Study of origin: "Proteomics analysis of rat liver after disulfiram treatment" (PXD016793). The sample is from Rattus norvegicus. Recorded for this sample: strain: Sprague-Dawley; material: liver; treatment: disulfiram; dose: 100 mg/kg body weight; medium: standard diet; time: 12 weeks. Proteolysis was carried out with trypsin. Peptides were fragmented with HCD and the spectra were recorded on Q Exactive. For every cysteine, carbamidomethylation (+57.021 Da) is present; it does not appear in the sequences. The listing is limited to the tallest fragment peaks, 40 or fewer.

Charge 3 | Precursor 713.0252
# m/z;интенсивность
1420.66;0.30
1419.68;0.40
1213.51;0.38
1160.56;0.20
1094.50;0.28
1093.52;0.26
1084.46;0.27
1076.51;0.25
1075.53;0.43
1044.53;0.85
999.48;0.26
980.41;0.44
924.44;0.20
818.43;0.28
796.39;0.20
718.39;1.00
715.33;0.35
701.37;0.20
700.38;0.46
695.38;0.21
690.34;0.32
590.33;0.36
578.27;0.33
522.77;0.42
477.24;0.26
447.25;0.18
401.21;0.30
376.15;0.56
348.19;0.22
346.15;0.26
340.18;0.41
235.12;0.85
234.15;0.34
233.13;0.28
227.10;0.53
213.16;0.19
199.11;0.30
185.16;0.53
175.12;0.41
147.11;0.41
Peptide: HPELLQPYDPEKNEVNSK, near certain, 99%
Mods: none | Molecular formula: C94H145N25O32 | Bond coverage: 11 of 17 | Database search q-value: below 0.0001 | Protein: Cingulin-like 1 (Cgnl1, A0ABK0LKA5) | Measured neutral mass: 2136.054 Da
Identified fragments: 718.39 is b6+, 1044.53 is y9+, 235.12 is b2+, 376.15 is PYD internal, 227.10 is PE internal, 700.38 is b6-H2O+, 1075.53 is b9-H2O+, 522.77 is y9++, 340.18 is PEL internal, 147.11 is y1+, 1419.68 is y12+, 590.33 is b5+, 234.15 is y2+, 690.34 is y6+, 199.11 is PE-CO internal, 401.21 is y7-NH3++, 818.43 is y7+, 346.15 is b3-H2O+, 477.24 is b4+, 1093.52 is b9+, 1076.51 is b9-NH3+, 348.19 is y3+, 447.25 is y4+